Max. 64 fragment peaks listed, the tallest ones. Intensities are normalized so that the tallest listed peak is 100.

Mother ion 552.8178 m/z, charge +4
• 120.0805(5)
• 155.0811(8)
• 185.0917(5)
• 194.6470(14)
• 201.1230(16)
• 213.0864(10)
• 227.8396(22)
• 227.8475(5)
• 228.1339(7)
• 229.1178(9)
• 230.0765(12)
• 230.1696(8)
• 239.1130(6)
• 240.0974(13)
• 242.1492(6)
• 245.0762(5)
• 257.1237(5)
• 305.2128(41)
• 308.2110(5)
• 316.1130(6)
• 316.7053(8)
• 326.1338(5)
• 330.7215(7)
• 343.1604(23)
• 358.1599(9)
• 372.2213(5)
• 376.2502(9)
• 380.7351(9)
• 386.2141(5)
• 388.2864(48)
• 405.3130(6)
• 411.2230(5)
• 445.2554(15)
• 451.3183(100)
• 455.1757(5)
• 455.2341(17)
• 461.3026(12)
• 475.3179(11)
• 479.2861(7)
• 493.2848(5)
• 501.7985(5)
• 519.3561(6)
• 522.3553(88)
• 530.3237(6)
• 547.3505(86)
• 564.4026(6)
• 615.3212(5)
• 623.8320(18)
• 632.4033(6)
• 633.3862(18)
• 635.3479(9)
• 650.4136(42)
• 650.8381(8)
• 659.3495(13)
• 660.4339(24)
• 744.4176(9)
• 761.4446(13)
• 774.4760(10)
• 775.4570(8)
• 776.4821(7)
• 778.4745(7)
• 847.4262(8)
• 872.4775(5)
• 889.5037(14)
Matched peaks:
ion	m/z
y1 +K(+304.21)	451.3183
y2 +A	522.3553
y3 +Q	650.4136
y4 +Q	778.4745
b2 +NK(+304.21)	547.3505
b3 +L	660.4339
b3++	330.7215
b4 +N	774.4760
b5 +D	889.5037
b5++	445.2554
b6++ +L	501.7985
b8++ +ED	623.8320
b9++ +A	659.3495
y3-H2O	632.4033
y3-NH3	633.3862
y4-NH3	761.4446
b2-NH3	530.3237
b5-NH3	872.4775
b6-NH3++	493.2848
b8-NH3++	615.3212
b9-NH3++	650.8381
a2	519.3561
int DL-CO	201.1230
int LN	228.1339
int DL	229.1178
int ND	230.0765
int LQ	242.1492
int ED	245.0762
int QQ	257.1237
int EDA	316.1130
int LND	343.1604
int DLE	358.1599
int K(+304.21)LND	775.4570
whole tag	305.2128
Best hit: NK(+304.21)LNDLEDALQQAK(+304.21) (confidence 99%)
Modified residues: a TMTpro tag on K2 and a TMTpro tag on K14
Elemental formula: C83[13C]14H164N22[15N]4O31
Monoisotopic mass: 2207.2407 Da
Precursor mass error: +0.6 ppm
Explained intensity: 69%
Bonds covered: 11 of 13
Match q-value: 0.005
Species: Homo sapiens

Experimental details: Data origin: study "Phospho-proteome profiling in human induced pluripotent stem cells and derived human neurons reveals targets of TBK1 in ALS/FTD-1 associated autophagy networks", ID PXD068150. The biological material was derived from Homo sapiens. The sample: method: TMTpro 18-plex, Orbitrap HCD MS2. Digestion of the proteins employed trypsin. Fragmentation used: HCD.